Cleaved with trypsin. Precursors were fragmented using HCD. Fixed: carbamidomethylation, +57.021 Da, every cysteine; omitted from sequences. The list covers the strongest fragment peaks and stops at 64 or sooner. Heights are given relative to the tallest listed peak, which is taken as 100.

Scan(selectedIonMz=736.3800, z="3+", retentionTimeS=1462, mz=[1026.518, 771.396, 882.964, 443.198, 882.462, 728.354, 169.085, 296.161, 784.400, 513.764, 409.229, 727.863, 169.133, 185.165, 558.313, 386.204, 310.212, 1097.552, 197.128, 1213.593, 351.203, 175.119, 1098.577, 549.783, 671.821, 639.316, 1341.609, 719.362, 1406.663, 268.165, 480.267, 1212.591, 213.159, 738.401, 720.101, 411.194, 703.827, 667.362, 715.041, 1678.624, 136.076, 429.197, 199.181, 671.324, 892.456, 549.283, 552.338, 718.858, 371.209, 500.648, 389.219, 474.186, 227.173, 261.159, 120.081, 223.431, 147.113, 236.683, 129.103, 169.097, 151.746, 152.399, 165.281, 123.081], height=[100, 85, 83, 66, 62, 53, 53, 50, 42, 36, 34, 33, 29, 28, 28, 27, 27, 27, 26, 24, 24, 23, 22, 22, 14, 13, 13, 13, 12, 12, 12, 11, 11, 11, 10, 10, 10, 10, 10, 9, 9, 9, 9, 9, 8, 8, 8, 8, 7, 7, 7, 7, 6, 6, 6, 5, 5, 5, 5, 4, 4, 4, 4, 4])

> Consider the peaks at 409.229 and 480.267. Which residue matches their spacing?
Spacing 71.038 -> alanine (A), residue mass 71.037.

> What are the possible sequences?
1. QALMPVILQ(deam)DAPSAPGHAPHR	99%

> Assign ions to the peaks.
[(169.097, "int(AP)"), (169.133, "int(PV-CO)"), (175.119, "y1"), (185.165, "int(VI-CO)"), (197.128, "int(PV)"), (199.181, "int(IL-CO)"), (213.159, "int(VI)"), (227.173, "int(IL)"), (296.161, "b3-NH3"), (310.212, "int(PVI)"), (386.204, "y7++"), (409.229, "y3"), (429.197, "int(LQ(deam)DA)"), (480.267, "y4"), (513.764, "y10++"), (549.283, "y11++"), (552.338, "int(PVILQ(deam))"), (667.362, "int(PVILQ(deam)D)"), (671.324, "y13++"), (671.821, "y13++ isotope"), (718.858, "y14-H2O++"), (719.362, "y14-H2O++ isotope"), (727.863, "y14++"), (771.396, "y7"), (784.400, "y15++"), (882.462, "y17++"), (882.964, "y17++ isotope"), (1026.518, "y10"), (1097.552, "y11"), (1212.591, "y12")]